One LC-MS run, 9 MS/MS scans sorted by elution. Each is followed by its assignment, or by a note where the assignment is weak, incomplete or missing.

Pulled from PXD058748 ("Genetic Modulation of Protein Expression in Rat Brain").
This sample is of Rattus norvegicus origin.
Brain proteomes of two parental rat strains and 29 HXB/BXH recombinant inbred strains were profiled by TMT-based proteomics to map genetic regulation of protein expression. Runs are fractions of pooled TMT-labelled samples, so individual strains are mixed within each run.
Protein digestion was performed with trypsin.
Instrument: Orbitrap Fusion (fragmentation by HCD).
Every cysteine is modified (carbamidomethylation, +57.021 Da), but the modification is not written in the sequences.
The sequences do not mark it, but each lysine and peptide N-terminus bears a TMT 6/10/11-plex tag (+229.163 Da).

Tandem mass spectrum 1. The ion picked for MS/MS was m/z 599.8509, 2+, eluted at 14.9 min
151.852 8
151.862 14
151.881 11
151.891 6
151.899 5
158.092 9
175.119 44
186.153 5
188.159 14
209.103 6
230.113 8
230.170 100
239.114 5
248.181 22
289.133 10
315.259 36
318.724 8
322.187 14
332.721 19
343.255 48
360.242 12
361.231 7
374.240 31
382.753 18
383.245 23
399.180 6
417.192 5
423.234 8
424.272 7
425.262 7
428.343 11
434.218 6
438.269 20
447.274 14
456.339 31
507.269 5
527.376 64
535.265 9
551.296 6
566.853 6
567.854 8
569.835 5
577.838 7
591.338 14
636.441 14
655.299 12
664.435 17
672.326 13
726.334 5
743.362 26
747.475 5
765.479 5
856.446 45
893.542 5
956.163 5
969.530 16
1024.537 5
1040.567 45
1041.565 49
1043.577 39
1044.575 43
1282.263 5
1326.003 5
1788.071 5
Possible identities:
1. IIAHTQMR (confidence 99%)
Chemical formula: C49[13C]4H92N15[15N]O13S | Cleavages seen: 7 of 7 | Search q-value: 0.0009
Identified fragments:
  158.092 y1-NH3
  175.119 y1
  209.103 AH internal
  230.113 TQ internal
  230.170 intact tag
  239.114 HT internal
  289.133 y2-NH3
  315.259 a1
  322.187 IAH internal
  332.721 b4++
  343.255 b1
  374.240 b5-H2O++
  383.245 b5++
  417.192 y3-NH3
  423.234 IAHT internal
  428.343 a2
  434.218 y3
  438.269 b6-H2O++
  447.274 b6++
  456.339 b2
  527.376 b3
  535.265 y4
  591.338 prec-NH3++
  636.441 a4
  655.299 y5-NH3
  664.435 b4
  672.326 y5
  726.334 y6-NH3
  743.362 y6
  747.475 b5-H2O
  765.479 b5
  856.446 y7
  893.542 b6

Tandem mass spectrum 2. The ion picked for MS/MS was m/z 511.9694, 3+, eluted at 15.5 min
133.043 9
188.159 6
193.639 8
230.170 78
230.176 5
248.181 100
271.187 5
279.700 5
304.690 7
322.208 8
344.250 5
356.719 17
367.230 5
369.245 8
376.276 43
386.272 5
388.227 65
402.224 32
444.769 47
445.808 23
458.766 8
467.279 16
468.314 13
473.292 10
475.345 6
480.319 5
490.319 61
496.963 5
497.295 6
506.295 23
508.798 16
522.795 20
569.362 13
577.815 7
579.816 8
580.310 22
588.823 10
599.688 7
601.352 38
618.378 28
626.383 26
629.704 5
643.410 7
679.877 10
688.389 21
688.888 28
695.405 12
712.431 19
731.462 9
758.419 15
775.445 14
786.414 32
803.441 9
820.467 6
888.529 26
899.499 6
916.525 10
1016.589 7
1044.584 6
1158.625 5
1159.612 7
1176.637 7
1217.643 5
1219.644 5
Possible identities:
1. RVTGCLQNK (confidence 99%)
Chemical formula: C59[13C]8H118N18[15N]2O18S | Cleavages seen: 6 of 8 | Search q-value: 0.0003
Identified fragments:
  133.043 Imm-C(cam)
  193.639 b1++
  230.170 intact tag
  322.208 b4++
  376.276 y1
  386.272 b1
  402.224 b5++
  458.766 b6++
  468.314 b2-NH3
  473.292 y2-NH3
  490.319 y2
  506.295 prec-NH3+++
  522.795 b7++
  569.362 b3-NH3
  579.816 b8++
  601.352 y3-NH3
  618.378 y3
  626.383 b4-NH3
  643.410 b4
  731.462 y4
  775.445 a5
  786.414 b5-NH3
  803.441 b5
  888.529 a6
  899.499 b6-NH3
  916.525 b6
  1016.589 a7
  1044.584 b7
  1158.625 b8

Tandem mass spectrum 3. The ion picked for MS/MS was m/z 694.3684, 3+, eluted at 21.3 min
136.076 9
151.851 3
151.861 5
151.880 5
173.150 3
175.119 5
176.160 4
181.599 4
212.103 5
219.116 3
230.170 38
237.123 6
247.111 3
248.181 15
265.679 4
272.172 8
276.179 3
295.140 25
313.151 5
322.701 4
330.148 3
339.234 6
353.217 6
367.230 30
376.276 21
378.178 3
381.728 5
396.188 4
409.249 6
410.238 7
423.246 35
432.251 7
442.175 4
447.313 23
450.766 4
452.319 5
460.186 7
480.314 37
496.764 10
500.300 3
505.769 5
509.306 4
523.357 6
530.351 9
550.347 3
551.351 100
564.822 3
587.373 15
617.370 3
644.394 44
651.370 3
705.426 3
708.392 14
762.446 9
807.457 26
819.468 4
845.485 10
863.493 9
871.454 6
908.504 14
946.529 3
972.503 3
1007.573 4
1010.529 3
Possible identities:
1. HLAPGGTM[Oxidation]VTYGGM[Oxidation]AK (confidence 99%)
Chemical formula: C85[13C]8H151N21[15N]2O26S2 | Cleavages seen: 13 of 15 | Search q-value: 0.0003
Identified fragments:
  136.076 Imm-Y
  212.103 PGG internal
  219.116 M[Oxidation]V-CO internal
  230.170 intact tag
  247.111 M[Oxidation]V internal
  276.179 b3++
  313.151 PGGT internal
  339.234 a1
  353.217 b5++
  367.230 b1
  376.276 y1
  381.728 b6++
  423.246 b7-H2O++
  432.251 b7++
  447.313 y2
  452.319 a2
  460.186 PGGTM[Oxidation] internal
  480.314 b2
  496.764 b8-H2O++
  505.769 b8++
  523.357 a3
  530.351 y3-CH4SO
  551.351 b3
  587.373 y4-CH4SO
  644.394 y5-CH4SO
  651.370 y4
  705.426 b5
  708.392 y5
  762.446 b6
  807.457 y6-CH4SO
  845.485 b7-H2O
  863.493 b7
  871.454 y6
  908.504 y7-CH4SO
  946.529 b8-CH4SO
  972.503 y7
  1007.573 y8-CH4SO
  1010.529 b8

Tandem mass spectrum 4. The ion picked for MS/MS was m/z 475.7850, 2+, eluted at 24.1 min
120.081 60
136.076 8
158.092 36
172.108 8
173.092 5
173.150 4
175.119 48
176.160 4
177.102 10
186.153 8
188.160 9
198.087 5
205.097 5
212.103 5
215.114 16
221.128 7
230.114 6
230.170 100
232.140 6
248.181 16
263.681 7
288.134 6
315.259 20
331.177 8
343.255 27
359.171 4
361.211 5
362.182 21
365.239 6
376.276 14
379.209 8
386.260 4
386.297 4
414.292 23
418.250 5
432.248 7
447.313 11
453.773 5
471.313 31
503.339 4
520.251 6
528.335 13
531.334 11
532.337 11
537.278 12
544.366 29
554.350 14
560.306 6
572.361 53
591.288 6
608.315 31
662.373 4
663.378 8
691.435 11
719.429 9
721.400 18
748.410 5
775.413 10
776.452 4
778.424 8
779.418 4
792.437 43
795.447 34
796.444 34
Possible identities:
1. LAGTFGR (confidence 98%)
Chemical formula: C40[13C]4H72N11[15N]O11 | Cleavages seen: 6 of 6 | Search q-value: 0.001
Identified fragments:
  120.081 Imm-F
  158.092 y1-NH3
  175.119 y1
  177.102 FG-CO internal
  205.097 FG internal
  212.103 AGT-H2O internal
  215.114 y2-NH3
  230.114 AGT internal
  230.170 intact tag
  232.140 y2
  315.259 a1
  343.255 b1
  362.182 y3-NH3
  379.209 y3
  386.297 a2
  414.292 b2
  471.313 b3
  520.251 y5-NH3
  537.278 y5
  544.366 a4
  554.350 b4-H2O
  572.361 b4
  591.288 y6-NH3
  608.315 y6
  691.435 a5
  719.429 b5
  776.452 b6

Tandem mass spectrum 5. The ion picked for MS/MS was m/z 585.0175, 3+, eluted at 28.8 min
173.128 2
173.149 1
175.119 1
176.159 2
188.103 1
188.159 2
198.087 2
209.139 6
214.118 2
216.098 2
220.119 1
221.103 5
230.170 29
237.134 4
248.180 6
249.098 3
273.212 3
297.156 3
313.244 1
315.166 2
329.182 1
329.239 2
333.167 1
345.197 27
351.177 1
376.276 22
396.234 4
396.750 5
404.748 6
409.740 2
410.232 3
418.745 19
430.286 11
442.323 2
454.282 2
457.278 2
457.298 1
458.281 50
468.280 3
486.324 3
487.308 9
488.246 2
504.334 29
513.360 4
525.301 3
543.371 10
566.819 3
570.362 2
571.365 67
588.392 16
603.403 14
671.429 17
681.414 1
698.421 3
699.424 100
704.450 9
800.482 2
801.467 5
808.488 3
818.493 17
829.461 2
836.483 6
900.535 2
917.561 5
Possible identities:
1. DLLQHVNTVQK (confidence 99%)
Chemical formula: C72[13C]8H135N19[15N]2O22 | Cleavages seen: 10 of 10 | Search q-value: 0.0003
Identified fragments:
  188.103 NT-CO internal
  198.087 NT-H2O internal
  209.139 HV-CO internal
  214.118 VN internal
  216.098 NT internal
  230.170 intact tag
  237.134 HV internal
  297.156 VNT-H2O internal
  315.166 VNT internal
  329.182 TVQ internal
  345.197 b1
  351.177 HVN internal
  376.276 y1
  409.740 b5-H2O++
  410.232 b5-NH3++
  418.745 b5++
  430.286 a2
  458.281 b2
  468.280 b6++
  486.324 y2-H2O
  487.308 y2-NH3
  504.334 y2
  525.301 b7++
  543.371 a3
  566.819 b8-H2O++
  571.365 b3
  603.403 y3
  671.429 a4
  681.414 b4-H2O
  699.424 b4
  704.450 y4
  800.482 y5-H2O
  801.467 y5-NH3
  808.488 a5
  818.493 y5
  836.483 b5
  900.535 y6-NH3
  917.561 y6

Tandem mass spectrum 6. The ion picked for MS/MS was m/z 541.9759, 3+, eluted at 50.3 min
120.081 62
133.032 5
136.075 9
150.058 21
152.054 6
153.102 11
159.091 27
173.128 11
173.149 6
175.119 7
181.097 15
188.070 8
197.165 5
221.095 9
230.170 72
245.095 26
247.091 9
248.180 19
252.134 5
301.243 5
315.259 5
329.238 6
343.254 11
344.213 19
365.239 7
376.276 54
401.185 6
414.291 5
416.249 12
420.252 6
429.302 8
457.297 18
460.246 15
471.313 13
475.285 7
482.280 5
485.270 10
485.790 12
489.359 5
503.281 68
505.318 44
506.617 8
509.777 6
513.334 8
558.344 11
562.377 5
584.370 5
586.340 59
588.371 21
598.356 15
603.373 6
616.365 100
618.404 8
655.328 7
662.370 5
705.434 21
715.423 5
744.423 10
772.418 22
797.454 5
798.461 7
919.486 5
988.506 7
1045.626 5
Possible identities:
1. NIEWFSIEK (confidence 99%)
Chemical formula: C71[13C]8H120N14[15N]2O20 | Cleavages seen: 8 of 8 | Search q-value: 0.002
Identified fragments:
  120.081 Imm-F
  159.091 Imm-W
  230.170 intact tag
  344.213 b1
  376.276 y1
  429.302 a2
  457.297 b2
  505.318 y2
  558.344 a3
  586.340 b3
  618.404 y3
  705.434 y4
  744.423 a4
  772.418 b4
  919.486 b5
  988.506 b6-H2O

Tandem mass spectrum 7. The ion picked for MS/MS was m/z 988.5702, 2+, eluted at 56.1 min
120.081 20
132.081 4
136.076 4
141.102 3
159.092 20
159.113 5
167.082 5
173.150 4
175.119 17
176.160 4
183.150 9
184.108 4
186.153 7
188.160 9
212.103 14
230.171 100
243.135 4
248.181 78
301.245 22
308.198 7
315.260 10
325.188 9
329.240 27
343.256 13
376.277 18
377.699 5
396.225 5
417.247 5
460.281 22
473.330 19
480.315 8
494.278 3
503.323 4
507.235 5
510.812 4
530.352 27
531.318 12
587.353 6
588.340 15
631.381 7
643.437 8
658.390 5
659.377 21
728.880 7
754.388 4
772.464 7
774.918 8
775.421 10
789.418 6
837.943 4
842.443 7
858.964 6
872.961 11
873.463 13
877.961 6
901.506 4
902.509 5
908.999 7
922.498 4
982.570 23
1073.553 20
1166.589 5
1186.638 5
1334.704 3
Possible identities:
1. VMAGALEGDLFIGPK (confidence 60%)
2. VMAGALEGDIFIGPK (confidence 35%)
Identified fragments, assuming the first:
  120.081 Imm-F
  230.171 intact tag
  301.245 a1
  329.240 b1
  376.277 y1
  460.281 b2
  473.330 y2
  503.323 a3
  530.352 y3
  531.318 b3
  588.340 b4
  631.381 a5
  643.437 y4
  659.377 b5
  772.464 b6
  901.506 b7
  902.509 b7 13C
  1073.553 b9
  1186.638 b10

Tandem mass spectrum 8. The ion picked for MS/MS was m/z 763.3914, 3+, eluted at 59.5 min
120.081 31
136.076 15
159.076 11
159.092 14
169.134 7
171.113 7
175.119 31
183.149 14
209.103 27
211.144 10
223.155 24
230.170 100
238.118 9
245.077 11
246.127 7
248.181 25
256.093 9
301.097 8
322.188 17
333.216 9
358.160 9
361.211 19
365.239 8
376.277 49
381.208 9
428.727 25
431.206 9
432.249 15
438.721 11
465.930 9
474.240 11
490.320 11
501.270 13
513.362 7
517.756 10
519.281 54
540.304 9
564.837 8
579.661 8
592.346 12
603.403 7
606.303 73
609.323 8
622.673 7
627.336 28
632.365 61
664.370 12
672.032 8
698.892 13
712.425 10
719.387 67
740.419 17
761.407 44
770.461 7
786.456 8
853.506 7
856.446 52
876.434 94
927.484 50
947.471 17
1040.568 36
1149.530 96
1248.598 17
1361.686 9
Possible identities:
1. MASLEDASDVLAHIGTCLR (confidence 99%)
Chemical formula: C93[13C]4H163N26[15N]O32S2 | Cleavages seen: 14 of 18 | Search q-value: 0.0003
Identified fragments:
  159.076 AS internal
  171.113 IG internal
  175.119 y1
  209.103 AH internal
  230.170 intact tag
  245.077 ED internal
  322.188 LAH internal
  333.216 a1
  358.160 LED internal
  361.211 b1
  428.727 y7++
  431.206 y3-NH3
  432.249 b2
  501.270 b3-H2O
  519.281 b3
  606.303 y5
  632.365 b4
  719.387 y6
  761.407 b5
  856.446 y7
  876.434 b6
  927.484 y8
  947.471 b7
  1040.568 y9
  1149.530 b9
  1248.598 b10
  1361.686 b11

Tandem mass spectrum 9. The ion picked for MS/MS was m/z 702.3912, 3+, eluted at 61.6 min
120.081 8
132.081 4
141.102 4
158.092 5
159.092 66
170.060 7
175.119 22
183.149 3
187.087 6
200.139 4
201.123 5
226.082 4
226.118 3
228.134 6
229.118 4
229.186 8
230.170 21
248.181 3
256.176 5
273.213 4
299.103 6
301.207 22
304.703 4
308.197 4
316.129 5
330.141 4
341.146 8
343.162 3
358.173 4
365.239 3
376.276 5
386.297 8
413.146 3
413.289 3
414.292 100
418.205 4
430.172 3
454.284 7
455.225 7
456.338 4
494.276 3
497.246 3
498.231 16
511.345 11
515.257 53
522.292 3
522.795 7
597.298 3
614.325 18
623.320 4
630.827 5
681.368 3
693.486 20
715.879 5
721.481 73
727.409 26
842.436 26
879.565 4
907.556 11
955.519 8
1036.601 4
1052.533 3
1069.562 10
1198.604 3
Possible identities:
1. ALPPLWENLDLVPAGDR (confidence 99%)
Chemical formula: C94[13C]4H154N23[15N]O27 | Cleavages seen: 13 of 16 | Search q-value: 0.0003
Identified fragments:
  158.092 y1-NH3
  159.092 Imm-W
  175.119 y1
  200.139 NL-CO internal
  201.123 LD-CO internal
  226.118 PAG internal
  228.134 NL internal
  229.118 LD internal
  230.170 intact tag
  273.213 a1
  301.207 b1
  308.197 LPP internal
  316.129 WE internal
  330.141 y3-NH3
  341.146 PAGD internal
  343.162 NLD internal
  386.297 a2
  414.292 b2
  418.205 y4
  430.172 WEN internal
  494.276 PPLW internal
  497.246 y5-H2O
  498.231 y5-NH3
  511.345 b3
  515.257 y5
  597.298 y6-NH3
  614.325 y6
  623.320 PPLWE internal
  693.486 a5
  721.481 b5
  727.409 y7
  842.436 y8
  879.565 a6
  907.556 b6
  955.519 y9
  1036.601 b7
  1052.533 y10-NH3
  1069.562 y10
  1198.604 y11